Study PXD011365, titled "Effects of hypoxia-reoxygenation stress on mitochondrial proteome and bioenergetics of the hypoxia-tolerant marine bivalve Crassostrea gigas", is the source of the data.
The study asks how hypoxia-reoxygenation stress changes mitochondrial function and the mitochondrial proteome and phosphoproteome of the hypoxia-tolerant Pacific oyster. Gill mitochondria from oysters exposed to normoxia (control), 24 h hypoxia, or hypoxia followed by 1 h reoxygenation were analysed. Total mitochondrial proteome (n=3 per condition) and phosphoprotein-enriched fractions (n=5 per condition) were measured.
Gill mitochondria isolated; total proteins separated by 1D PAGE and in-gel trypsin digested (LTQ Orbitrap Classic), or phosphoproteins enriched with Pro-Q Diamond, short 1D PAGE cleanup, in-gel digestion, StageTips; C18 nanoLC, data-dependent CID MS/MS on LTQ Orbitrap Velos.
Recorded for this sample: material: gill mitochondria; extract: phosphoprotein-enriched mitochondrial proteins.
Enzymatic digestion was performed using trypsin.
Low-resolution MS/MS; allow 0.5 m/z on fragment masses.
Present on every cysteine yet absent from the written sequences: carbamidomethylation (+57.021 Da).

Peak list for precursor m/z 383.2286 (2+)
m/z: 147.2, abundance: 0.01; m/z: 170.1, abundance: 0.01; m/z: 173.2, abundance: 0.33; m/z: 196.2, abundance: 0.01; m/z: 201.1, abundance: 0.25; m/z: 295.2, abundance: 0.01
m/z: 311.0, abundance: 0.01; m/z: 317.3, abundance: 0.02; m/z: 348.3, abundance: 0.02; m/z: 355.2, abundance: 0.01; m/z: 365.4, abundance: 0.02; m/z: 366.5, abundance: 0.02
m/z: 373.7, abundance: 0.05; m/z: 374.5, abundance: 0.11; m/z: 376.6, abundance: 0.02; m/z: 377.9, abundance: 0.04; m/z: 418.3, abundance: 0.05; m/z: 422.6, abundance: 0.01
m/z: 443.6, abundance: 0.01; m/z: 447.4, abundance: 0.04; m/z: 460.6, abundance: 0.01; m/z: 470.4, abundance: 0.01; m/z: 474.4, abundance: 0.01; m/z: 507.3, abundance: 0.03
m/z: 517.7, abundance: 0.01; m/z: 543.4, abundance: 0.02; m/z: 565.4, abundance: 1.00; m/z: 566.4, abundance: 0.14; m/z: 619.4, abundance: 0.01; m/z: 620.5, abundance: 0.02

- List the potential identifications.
  SLFTGLK
Estimated probability: 95%

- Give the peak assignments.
  317.3 -> y3 | 418.3 -> y4 | 565.4 -> y5 | 201.1 -> b2 | 348.3 -> b3 | 173.2 -> a2 | 374.5 -> precursor-H2O++ | 566.4 -> y5 isotope

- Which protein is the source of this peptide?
  NAD(P)H oxidase (H2O2-forming) (A0A8W8I9Z0), residues 1503 to 1509 (shared; other genes: 1).

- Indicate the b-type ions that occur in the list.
  b2 and b3.

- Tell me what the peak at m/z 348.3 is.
  Ion: b3. m/z: 348.3. Corresponds to the first 3 residues (SLF), charge 1+.

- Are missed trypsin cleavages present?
  There are none.